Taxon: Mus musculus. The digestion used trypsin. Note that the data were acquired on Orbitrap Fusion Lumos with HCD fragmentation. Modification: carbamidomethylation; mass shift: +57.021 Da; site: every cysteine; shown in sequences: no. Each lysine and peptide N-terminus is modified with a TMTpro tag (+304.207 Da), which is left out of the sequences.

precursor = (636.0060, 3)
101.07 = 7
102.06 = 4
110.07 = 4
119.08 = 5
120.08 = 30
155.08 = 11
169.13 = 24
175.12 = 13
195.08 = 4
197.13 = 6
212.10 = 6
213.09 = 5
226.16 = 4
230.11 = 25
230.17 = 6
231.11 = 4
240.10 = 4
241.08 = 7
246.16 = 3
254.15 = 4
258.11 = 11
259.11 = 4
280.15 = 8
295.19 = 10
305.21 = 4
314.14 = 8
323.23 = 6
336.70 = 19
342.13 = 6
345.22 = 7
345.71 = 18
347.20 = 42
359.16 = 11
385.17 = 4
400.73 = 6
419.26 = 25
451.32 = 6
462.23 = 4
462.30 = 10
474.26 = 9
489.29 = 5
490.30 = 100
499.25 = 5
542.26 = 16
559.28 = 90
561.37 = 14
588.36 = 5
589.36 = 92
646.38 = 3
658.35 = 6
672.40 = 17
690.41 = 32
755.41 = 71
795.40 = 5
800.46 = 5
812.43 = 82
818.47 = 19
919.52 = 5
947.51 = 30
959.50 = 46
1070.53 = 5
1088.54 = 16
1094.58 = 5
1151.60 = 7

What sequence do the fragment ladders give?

A precursor at m/z 636.0060 with charge 3+ means a neutral mass of 1904.996 Da.

Take water plus a proton (19.018) as the start and read the y series from the C-terminus:
y1 175.12: +156.10 = R
y2 246.16: +71.04 = A
y3 347.20: +101.04 = T
y4 462.23: +115.03 = D
y5 559.28: +97.05 = P
y6 658.35: +99.07 = V
y7 755.41: +97.06 = P
y8 812.43: +57.02 = G
y9 959.50: +147.07 = F
y10 1088.54: +129.04 = E
From the end of the y ladder to the whole peptide (MH+): 817.46 = an unread stretch

b ladder from the N-terminus, baseline proton = 1.007:
b1 419.26: +418.25 = N with the terminal +304.21
b2 490.30: +71.04 = A
b3 589.36: +99.06 = V
b4 690.41: +101.05 = T
b5 818.47: +128.06 = Q
b6 947.51: +129.04 = E
b7 1094.58: +147.07 = F
b8 1151.60: +57.02 = G

The matched peptide is NAVTQEFGPVPDTAR, calculated mass 1904.992 Da.

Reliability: 0.99
Assignments:
y1	175.12
y2	246.16
y3	347.20
y4	462.23
y5	559.28
y5 2+	280.15
y6	658.35
y7	755.41
y8	812.43
y9	959.50
y10	1088.54
b1	419.26
b2	490.30
b3	589.36
b4	690.41
b5	818.47
b6	947.51
b7	1094.58
b8	1151.60
y5-NH3	542.26
y8-NH3	795.40
y10-H2O	1070.53
b4-H2O	672.40
b5-H2O	800.46
a2	462.30
a3	561.37
a6	919.52
int GP	155.08
int PV-CO	169.13
int PV	197.13
int TQ-H2O	212.10
int PD	213.09
int TQ	230.11
int QE-H2O	240.10
int GPV	254.15
int QE	258.11
int PDT	314.14
int TQE	359.16
int PDTA	385.17
imm(Q)	101.07
imm(E)	102.06
imm(F)	120.08
intact tag	305.21